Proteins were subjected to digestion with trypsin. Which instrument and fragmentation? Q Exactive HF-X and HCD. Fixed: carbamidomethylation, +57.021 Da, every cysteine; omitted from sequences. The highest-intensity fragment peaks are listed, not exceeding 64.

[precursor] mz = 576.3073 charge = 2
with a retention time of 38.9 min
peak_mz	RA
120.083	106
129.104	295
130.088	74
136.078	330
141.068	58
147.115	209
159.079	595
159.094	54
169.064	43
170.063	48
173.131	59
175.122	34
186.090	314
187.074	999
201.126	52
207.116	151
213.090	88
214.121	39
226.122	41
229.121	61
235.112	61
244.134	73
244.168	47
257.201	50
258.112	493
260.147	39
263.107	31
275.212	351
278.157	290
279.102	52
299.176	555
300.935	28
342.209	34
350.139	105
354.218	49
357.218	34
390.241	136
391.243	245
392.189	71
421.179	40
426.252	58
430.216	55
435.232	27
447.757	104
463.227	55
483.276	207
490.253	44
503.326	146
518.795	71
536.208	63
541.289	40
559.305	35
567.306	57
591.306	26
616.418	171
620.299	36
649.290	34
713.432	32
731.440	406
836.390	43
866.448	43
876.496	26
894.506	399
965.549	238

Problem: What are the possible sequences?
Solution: DAAYDIIDKK
Confidence in the match: 99%
Alternatives: none

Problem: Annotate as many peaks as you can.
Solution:
ion	m/z
y1-H2O	129.104
y1-NH3	130.088
immonium Y	136.078
y1	147.115
a2	159.079
b2-H2O	169.064
b2	187.074
int. DI-CO	201.126
int. AY-CO	207.116
int. DI	229.121
int. AY	235.112
int. DK	244.134
y2-H2O	257.201
b3	258.112
y2	275.212
int. YD	279.102
int. DII	342.209
int. AYD	350.139
y6-H2O 2+	357.218
y3	390.241
int. YDI	392.189
b4	421.179
y7 2+	447.757
int. AYDI	463.227
y8 2+	483.276
y4	503.326
y9 2+	518.795
b5	536.208
p-H2O 2+	567.306
y5	616.418
b6	649.290
y6-H2O	713.432
y6	731.440
y7-H2O	876.496
y7	894.506
y8	965.549

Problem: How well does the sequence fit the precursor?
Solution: +11.3 ppm, based on a calculated m/z of 576.3008.

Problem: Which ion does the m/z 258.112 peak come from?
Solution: m/z 258.112 is assigned as b3, that is, the first 3 residues (DAA), charge 1+.

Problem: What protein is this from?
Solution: L-lactate dehydrogenase (lctE, A0A1D2KFU4, Brochothrix thermosphacta), residues 216 to 225.

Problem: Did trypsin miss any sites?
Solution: It contains 1, located after K9.